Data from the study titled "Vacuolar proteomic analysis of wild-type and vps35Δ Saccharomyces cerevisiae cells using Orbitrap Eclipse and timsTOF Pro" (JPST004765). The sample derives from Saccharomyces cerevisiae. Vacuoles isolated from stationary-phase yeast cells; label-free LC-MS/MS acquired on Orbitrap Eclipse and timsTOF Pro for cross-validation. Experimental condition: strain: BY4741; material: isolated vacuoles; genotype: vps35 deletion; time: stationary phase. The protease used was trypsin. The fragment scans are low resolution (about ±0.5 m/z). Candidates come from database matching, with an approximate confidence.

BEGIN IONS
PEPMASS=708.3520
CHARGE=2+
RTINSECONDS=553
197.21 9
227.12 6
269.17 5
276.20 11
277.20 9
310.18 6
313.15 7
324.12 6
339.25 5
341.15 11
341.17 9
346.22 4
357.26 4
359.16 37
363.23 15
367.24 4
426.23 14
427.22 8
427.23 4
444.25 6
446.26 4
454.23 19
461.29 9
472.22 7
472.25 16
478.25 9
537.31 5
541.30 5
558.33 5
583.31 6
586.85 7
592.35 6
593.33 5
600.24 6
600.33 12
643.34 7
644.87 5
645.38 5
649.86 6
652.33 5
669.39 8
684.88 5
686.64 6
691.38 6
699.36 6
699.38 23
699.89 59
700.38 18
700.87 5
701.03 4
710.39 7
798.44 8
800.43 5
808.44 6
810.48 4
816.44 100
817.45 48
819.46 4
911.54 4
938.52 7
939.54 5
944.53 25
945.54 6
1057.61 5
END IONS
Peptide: ENDLKPQIDSEK
Chance of being right: 99%
Formula: C59H98N16O24
Precursor error: -3.2 ppm
From protein: Uncharacterized protein YKL063C (YKL063C, P35725)
Protein positions: 121-132
Neutral mass: 1414.689 Da
Specificity: one end was not made by the enzyme
Residues whose order the peaks leave open: E1-N2, P6-I8, E11-K12
Labelled peaks:
b2-NH3	227.12
y2	276.20
b3-H2O	341.15
y3-NH3	346.22
b3	359.16
y3	363.23
a4	444.25
b4-H2O	454.23
b4	472.25
y4	478.25
b5-NH3	583.31
y10++	586.85
b5	600.33
a6	669.39
precursor-H2O++	699.38
y7-H2O	798.44
b7-NH3	808.44
y7	816.44
y7 13C	817.45
b8	938.52
y8	944.53
y8 13C	945.54
y9	1057.61